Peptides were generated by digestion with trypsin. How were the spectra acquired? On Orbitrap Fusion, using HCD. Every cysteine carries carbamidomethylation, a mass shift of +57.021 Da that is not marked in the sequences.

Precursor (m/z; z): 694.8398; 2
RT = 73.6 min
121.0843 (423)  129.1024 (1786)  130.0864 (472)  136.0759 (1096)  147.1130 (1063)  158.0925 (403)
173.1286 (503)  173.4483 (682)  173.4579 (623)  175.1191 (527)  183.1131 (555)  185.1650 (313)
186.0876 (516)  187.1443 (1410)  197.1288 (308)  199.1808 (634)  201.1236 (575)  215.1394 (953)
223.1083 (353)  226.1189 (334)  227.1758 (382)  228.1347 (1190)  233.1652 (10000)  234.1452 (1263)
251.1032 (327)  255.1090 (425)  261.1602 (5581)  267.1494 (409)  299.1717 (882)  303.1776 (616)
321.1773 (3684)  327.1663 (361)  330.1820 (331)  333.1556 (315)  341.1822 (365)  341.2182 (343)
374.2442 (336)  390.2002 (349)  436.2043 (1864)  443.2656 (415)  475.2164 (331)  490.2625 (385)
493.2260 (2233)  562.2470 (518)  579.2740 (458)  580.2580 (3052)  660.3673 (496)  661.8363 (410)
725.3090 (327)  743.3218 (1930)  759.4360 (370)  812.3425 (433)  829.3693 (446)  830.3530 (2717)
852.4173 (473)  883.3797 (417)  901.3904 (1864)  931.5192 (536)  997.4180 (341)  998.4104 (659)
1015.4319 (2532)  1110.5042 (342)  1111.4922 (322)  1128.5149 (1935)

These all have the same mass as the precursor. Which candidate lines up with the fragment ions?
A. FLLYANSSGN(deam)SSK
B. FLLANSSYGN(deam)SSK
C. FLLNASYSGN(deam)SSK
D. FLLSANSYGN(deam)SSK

C = FLLNASYSGN(deam)SSK.

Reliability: 99%
Ions assigned: y1 (147.1130), y2 (234.1452), y3 (321.1773), y4 (436.2043), y5 (493.2260), y6 (580.2580), y7 (743.3218), y8 (830.3530), y9 (901.3904), y10 (1015.4319), y11 (1128.5149), b2 (261.1602), b3 (374.2442), y1-18 (129.1024), y1-17 (130.0864), y5-18 (475.2164), y6-18 (562.2470), y7-18 (725.3090), y8-18 (812.3425), y9-18 (883.3797), y10-18 (997.4180), y10-17 (998.4104), y11-18 (1110.5042), y11-17 (1111.4922), a2 (233.1652), int. NA-28 (158.0925), int. NA (186.0876), int. LL-28 (199.1808), int. SY-28 (223.1083), int. LL (227.1758), int. LN (228.1347), int. SY (251.1032), int. LNA (299.1717), int. LLN (341.2182), Imm-Y (136.0759)